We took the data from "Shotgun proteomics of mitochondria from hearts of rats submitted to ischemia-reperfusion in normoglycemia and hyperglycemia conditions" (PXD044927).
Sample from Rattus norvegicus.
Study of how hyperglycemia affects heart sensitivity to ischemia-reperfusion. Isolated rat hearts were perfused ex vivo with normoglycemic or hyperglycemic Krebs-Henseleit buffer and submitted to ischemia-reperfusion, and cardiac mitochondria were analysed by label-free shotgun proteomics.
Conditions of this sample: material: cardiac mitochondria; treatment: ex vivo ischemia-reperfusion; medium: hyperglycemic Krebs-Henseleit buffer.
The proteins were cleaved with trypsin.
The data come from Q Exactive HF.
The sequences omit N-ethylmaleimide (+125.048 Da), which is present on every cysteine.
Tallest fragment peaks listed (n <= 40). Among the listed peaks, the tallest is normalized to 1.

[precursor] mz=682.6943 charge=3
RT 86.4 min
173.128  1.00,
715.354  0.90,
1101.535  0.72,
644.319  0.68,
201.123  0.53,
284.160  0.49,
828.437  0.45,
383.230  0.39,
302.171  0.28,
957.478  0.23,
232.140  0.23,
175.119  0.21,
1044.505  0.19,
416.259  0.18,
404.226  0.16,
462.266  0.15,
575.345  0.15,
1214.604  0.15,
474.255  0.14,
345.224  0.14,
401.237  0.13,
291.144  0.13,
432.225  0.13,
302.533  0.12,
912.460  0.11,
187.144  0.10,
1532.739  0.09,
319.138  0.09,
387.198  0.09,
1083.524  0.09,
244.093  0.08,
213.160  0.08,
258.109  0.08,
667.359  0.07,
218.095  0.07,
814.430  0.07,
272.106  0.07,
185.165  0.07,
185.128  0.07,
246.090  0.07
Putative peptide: SITVIGGGFLGSELACALGR
Probability correct: 99%
Other contenders: nothing close
Modified residues: only the fixed ones; Explained intensity: 80%; Source protein: Apoptosis-inducing factor 1, mitochondrial (Aifm1, Q9JM53); Residues: 301-320; Protein's organism: Rattus norvegicus; Observed mass: 2045.061 Da; Order taken from the database: S1-I2, G6-F9
Peak labels:
173.128  1.00 [a2],
715.354  0.90 [y6],
1101.535  0.72 [y10],
644.319  0.68 [y5],
201.123  0.53 [b2],
284.160  0.49 [b3-H2O],
828.437  0.45 [y7],
383.230  0.39 [b4-H2O],
302.171  0.28 [b3],
957.478  0.23 [y8],
232.140  0.23 [y2],
175.119  0.21 [y1],
1044.505  0.19 [y9],
416.259  0.18 [y4],
404.226  0.16 [?],
462.266  0.15 [?],
575.345  0.15 [?],
1214.604  0.15 [y11],
474.255  0.14 [?],
345.224  0.14 [y3],
401.237  0.13 [b4],
291.144  0.13 [?],
432.225  0.13 [?],
302.533  0.12 [?],
912.460  0.11 [?],
187.144  0.10 [?],
1532.739  0.09 [y15],
319.138  0.09 [internal-GGGF],
387.198  0.09 [?],
1083.524  0.09 [y10-H2O],
244.093  0.08 [?],
213.160  0.08 [internal-VI],
258.109  0.08 [?],
667.359  0.07 [?],
218.095  0.07 [?],
814.430  0.07 [?],
272.106  0.07 [?],
185.165  0.07 [internal-VI-CO],
185.128  0.07 [internal-LA],
246.090  0.07 [?]